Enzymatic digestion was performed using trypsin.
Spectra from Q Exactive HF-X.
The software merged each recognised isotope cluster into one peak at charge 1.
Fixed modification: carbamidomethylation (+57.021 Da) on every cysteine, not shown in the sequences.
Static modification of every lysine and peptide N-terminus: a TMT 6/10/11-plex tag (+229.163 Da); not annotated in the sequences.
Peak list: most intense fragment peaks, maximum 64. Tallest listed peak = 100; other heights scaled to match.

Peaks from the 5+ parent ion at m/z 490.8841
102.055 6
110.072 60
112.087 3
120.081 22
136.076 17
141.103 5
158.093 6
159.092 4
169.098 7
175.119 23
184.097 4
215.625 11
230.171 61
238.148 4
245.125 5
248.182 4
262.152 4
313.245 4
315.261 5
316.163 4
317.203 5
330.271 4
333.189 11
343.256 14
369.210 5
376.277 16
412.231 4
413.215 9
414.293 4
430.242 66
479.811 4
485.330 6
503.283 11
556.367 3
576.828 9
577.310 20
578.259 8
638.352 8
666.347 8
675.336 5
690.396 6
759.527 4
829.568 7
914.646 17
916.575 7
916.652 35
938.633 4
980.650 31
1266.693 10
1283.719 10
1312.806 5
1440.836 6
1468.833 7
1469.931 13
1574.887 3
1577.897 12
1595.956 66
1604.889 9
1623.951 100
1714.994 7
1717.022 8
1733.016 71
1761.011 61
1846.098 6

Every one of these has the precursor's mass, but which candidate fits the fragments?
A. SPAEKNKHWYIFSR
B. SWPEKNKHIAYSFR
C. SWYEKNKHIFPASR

Choice C, SWYEKNKHIFPASR. b and y ions matched to peaks: 3 for A, 3 for B and 14 for C.

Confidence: 0.99
Marked peaks: {"102.055": "immonium E", "110.072": "immonium H", "112.087": "immonium R-NH3", "120.081": "immonium F", "136.076": "immonium Y", "141.103": "internal-PA-CO", "158.093": "y1-NH3", "159.092": "immonium W", "169.098": "internal-PA", "175.119": "y1", "215.625": "y4^2", "230.171": "tag ion", "245.125": "y2-NH3", "262.152": "y2", "316.163": "y3-NH3", "317.203": "b1", "333.189": "y3", "412.231": "y4-H2O", "413.215": "y4-NH3", "430.242": "y4", "503.283": "b2", "576.828": "b5^2", "577.310": "y5", "638.352": "a3", "666.347": "b3", "690.396": "y6", "829.568": "internal-KNK", "1266.693": "b6", "1595.956": "a7", "1623.951": "b7", "1733.016": "a8", "1761.011": "b8"}